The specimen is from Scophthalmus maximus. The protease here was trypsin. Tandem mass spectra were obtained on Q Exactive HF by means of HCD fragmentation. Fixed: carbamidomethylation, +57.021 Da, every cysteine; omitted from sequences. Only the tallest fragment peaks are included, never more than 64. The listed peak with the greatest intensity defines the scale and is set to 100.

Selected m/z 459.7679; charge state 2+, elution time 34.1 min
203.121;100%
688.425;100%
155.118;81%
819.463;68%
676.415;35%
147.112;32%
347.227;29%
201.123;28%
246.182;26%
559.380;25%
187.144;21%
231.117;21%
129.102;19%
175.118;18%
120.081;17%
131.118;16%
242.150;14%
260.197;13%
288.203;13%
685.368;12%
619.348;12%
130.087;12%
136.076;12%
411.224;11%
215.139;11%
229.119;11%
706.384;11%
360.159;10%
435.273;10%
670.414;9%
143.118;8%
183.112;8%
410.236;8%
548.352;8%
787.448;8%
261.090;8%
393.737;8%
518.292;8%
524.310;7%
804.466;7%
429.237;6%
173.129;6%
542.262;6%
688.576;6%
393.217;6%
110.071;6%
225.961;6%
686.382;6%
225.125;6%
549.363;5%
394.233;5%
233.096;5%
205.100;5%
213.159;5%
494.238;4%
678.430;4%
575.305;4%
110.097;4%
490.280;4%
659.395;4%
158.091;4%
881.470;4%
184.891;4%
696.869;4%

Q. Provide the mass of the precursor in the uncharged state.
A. 917.521 Da, the result of (m/z minus 1.00728) times 2.

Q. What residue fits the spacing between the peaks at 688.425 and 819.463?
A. For a gap of 131.038, the match is methionine (M), with residue mass 131.040.

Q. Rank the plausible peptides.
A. VMEVISIK (prob. 0.90)

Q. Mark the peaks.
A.
* 203.12 = a2
* 688.43 = y6
* 819.46 = y7
* 147.11 = y1
* 347.23 = y3
* 201.12 = internal IS
* 559.38 = y5
* 231.12 = b2
* 129.10 = y1-H2O
* 260.20 = y2
* 130.09 = y1-NH3
* 229.12 = internal EV
* 360.16 = b3
* 670.41 = y6-H2O
* 183.11 = internal IS-H2O
* 410.24 = y7++
* 261.09 = internal ME
* 429.24 = internal EVIS
* 173.13 = internal IS-CO
* 233.10 = internal ME-CO
* 213.16 = internal VI

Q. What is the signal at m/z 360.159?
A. m/z 360.159 corresponds to b3, i.e. the first 3 residues (VME), charge 1+.

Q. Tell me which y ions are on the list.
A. y1, y2, y3, y5, y6 and y7.